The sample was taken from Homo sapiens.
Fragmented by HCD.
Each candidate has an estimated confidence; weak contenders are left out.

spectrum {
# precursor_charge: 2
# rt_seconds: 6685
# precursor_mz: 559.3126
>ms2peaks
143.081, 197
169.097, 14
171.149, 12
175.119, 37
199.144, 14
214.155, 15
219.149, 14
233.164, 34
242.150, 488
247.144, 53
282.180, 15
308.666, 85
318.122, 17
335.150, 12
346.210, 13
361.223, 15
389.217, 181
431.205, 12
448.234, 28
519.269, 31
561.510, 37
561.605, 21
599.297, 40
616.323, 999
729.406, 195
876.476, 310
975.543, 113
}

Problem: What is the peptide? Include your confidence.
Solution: (+43.01)-VVFLPALC(+57.02)R, 99%

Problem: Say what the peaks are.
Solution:
616.323 y5
242.150 b2
876.476 y7
143.081 b1
729.406 y6
389.217 b3
975.543 y8
308.666 y5(2+)
247.144 VF internal
599.297 y5-17
175.119 y1
519.269 y4
448.234 y3
318.122 y2-17
282.180 LPA internal
214.155 a2
361.223 a3
219.149 VF-28 internal
169.097 PA internal
335.150 y2
431.205 y3-17

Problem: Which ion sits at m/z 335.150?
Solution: m/z 335.150, ion y2, the last 2 residues (CR), charge 1+.